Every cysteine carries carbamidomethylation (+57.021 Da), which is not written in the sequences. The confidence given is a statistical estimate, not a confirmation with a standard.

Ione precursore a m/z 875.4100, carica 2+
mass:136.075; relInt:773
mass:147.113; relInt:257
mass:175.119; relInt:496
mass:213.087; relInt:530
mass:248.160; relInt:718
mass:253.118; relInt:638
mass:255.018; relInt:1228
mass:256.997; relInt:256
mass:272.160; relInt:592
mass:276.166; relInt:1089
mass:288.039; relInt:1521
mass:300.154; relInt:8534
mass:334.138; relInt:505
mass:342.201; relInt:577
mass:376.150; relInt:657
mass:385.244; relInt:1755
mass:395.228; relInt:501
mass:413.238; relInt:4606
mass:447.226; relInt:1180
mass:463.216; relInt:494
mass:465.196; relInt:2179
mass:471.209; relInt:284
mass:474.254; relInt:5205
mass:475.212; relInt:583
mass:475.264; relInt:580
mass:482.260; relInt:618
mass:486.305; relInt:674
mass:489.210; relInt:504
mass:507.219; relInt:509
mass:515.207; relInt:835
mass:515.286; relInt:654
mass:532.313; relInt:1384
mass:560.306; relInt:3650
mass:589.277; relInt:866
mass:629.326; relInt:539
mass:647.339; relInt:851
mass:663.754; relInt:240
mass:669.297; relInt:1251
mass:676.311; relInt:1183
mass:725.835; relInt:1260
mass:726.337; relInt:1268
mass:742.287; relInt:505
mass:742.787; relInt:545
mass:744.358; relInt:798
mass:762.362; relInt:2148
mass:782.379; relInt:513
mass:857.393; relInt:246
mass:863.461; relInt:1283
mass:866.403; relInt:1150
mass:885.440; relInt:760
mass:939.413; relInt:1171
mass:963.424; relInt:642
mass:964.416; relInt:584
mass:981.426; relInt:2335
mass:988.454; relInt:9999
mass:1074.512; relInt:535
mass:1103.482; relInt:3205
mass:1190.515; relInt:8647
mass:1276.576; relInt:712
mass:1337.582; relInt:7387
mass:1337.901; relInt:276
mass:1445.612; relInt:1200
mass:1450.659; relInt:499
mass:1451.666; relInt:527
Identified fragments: 147.113 (y1 +K), 248.160 (y2 +T), 474.254 (y4 +PE), 589.277 (y5 +D), 676.311 (y6 +S), 988.454 (y9 +PSQ), 1103.482 (y10 +D), 1190.515 (y11 +S), 1337.582 (y12 +F), 669.297 (y12(2+)), 1450.659 (y13 +L), 725.835 (y13(2+)), 782.379 (y14(2+) +L), 300.154 (b3 +ADL), 413.238 (b4 +L), 560.306 (b5 +F), 647.339 (b6 +S), 762.362 (b7 +D), 1074.512 (b10 +PSQ), 1276.576 (b12 +SD), 395.228 (b4-H2O), 629.326 (b6-H2O), 744.358 (b7-H2O), 272.160 (a3), 385.244 (a4), 532.313 (a5), 866.403 (p-H2O(2+)), 213.087 (int. DP), 342.201 (int. DLL), 463.216 (int. LFSD), 515.207 (int. PSQSD), 726.337 (y13(2+) M+1), 1451.666 (y13 M+1)
Call: ADLLFSDPSQSDPETK - very high, 99%
Theoretical neutral mass: 1748.8105 Da | Error: -2.9 ppm | Protein match: F-BAR domain only protein 1 (FCHO1, O14526) | Protein positions: 693-708 | Species: Homo sapiens | Order not fixed by the main ion series: A1-D2, P8-Q10, P13-E14

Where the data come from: Sample source (organism): Homo sapiens. Fragmentation technique: HCD.